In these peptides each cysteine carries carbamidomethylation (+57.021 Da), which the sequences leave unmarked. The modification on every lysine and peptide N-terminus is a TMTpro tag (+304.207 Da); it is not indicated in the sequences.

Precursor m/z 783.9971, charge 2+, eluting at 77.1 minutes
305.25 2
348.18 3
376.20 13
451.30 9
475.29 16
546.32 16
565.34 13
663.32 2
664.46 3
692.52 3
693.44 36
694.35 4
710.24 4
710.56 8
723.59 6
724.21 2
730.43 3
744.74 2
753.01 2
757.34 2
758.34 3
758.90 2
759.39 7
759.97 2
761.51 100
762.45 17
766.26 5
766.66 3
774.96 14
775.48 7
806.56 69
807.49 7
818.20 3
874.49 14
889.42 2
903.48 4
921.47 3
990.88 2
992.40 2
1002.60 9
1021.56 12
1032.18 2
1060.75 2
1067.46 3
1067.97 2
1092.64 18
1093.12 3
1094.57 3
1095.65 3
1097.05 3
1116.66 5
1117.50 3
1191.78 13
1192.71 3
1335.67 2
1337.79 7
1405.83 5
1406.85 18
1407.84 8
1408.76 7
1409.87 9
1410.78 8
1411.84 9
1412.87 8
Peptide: AVAFIPVNK
Reliability: 99%
Close rivals: nothing close
PTMs: only the fixed ones
Chemical formula: C62[13C]14H125N13[15N]4O17
Precursor mass error: +0.4 ppm
Explained intensity: 69%
Bonds covered: 8 of 8
Residues the ladder does not order: none
Fragment matches:
305.25 2 ?
348.18 3 a1
376.20 13 b1
451.30 9 y1
475.29 16 b2
546.32 16 b3
565.34 13 y2
663.32 2 ?
664.46 3 y3
692.52 3 ?
693.44 36 b4
694.35 4 b4 iso1
710.24 4 ?
710.56 8 ?
723.59 6 ?
724.21 2 ?
730.43 3 ?
744.74 2 ?
753.01 2 ?
757.34 2 ?
758.34 3 ?
758.90 2 ?
759.39 7 ?
759.97 2 ?
761.51 100 y4
762.45 17 y4 iso1
766.26 5 ?
766.66 3 ?
774.96 14 precursor-H2O++
775.48 7 ?
806.56 69 b5
807.49 7 b5 iso1
818.20 3 ?
874.49 14 y5
889.42 2 ?
903.48 4 b6
921.47 3 ?
990.88 2 ?
992.40 2 ?
1002.60 9 b7
1021.56 12 y6
1032.18 2 ?
1060.75 2 ?
1067.46 3 ?
1067.97 2 ?
1092.64 18 y7
1093.12 3 ?
1094.57 3 ?
1095.65 3 ?
1097.05 3 ?
1116.66 5 b8
1117.50 3 b8 iso1
1191.78 13 y8
1192.71 3 y8 iso1
1335.67 2 ?
1337.79 7 ?
1405.83 5 ?
1406.85 18 ?
1407.84 8 ?
1408.76 7 ?
1409.87 9 ?
1410.78 8 ?
1411.84 9 ?
1412.87 8 ?

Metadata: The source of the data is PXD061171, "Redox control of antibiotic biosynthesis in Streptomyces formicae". This sample is of Streptomyces formicae origin. Sample conditions: material: whole-cell biomass; medium: SFM agar; time: 5 days growth. Enzymatic digestion was performed using trypsin. Acquired on Orbitrap Eclipse with CID. Fragment masses are of low resolution, good to about 0.5 m/z.